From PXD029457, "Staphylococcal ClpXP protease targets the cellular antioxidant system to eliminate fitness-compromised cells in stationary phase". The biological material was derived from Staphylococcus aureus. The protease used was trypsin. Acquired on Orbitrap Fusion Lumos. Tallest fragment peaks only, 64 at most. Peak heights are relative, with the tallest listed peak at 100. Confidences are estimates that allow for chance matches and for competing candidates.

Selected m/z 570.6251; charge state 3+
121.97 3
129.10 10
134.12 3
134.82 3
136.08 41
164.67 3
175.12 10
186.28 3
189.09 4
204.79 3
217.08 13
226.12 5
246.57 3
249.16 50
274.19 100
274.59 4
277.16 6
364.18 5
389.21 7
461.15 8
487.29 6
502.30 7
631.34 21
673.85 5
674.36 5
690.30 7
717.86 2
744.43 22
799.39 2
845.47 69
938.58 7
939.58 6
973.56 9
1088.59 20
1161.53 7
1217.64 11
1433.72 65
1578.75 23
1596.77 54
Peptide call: IYSEEDKTLEIDVR - 0.99
Elemental formula: C74H120N18O28 | Precursor error: +0.9 ppm | Intensity explained: 88% | Backbone bonds with an ion: 13 of 13 | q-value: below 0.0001 | Protein match: DNA-directed RNA polymerase subunit alpha (rpoA, P66705) | Location: 89-102 | Order taken from the database: none
Ion assignments:
136.08 immonium Y
175.12 y1
189.09 int SE-CO
217.08 int SE
249.16 a2
274.19 y2
277.16 b2
364.18 b3
389.21 y3
461.15 int SEED
487.29 y8 2+
502.30 y4
631.34 y5
673.85 y11 2+
744.43 y6
845.47 y7
973.56 y8
1088.59 y9
1217.64 y10
1433.72 y12
1578.75 y13-H2O
1596.77 y13